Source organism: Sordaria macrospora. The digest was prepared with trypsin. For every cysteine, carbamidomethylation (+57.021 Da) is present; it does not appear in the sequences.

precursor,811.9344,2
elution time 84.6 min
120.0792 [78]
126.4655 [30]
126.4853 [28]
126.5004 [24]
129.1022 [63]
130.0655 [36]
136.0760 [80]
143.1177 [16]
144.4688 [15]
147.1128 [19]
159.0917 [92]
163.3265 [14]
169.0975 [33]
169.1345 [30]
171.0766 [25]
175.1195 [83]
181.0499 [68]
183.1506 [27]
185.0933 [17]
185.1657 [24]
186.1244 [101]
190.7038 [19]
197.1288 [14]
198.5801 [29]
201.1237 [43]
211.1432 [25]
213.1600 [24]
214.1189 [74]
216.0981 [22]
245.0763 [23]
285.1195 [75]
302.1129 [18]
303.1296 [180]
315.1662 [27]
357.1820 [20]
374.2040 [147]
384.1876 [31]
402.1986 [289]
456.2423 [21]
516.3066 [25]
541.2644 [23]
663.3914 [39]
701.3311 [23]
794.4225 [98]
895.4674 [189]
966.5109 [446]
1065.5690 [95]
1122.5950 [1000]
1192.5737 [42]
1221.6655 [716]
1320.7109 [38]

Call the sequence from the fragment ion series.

The precursor sits at m/z 811.9344 with charge 2+, so the neutral mass is 1621.854 Da.

y ladder (C-terminus first), start = water + proton (19.018):
y1 175.1195: +156.1017 = R
y(n) 516.3066: +341.1871 = an unread stretch
y(n) 663.3914: +147.0848 = F
y(n) 794.4225: +131.0311 = M
y(n) 895.4674: +101.0449 = T
y(n) 966.5109: +71.0435 = A
y(n) 1065.5690: +99.0581 = V
y(n) 1122.5950: +57.0260 = G
y(n) 1221.6655: +99.0705 = V
Remainder from the last y ion to MH+: 401.20 = an unread stretch

For the b series, read from the N-terminus and start from a proton (1.007):
b(n) 303.1296: +302.1223 = an unread stretch
b(n) 402.1986: +99.0690 = V

Together the steps give {302.1223}VVGVATMF{341.1871}R, with each open stretch written as its mass.

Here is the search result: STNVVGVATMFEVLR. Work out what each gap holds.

STN weighs 302.123, for the gap of 302.1223.
EVL weighs 341.195, for the gap of 341.1871.
Total: 1621.850 Da calculated, 1621.854 Da from the precursor.

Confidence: 99%
Fragment matches:
120.0792 → immonium F
171.0766 → b2-H2O
175.1195 → y1
185.1657 → internal VL-CO
186.1244 → internal NV-CO
213.1600 → internal VL
214.1189 → internal NV
216.0981 → internal TN
285.1195 → b3-H2O
303.1296 → b3
315.1662 → internal TNV
374.2040 → a4
384.1876 → b4-H2O
402.1986 → b4
516.3066 → y4
541.2644 → b6-NH3
663.3914 → y5
794.4225 → y6
895.4674 → y7
966.5109 → y8
1065.5690 → y9
1122.5950 → y10
1221.6655 → y11
1320.7109 → y12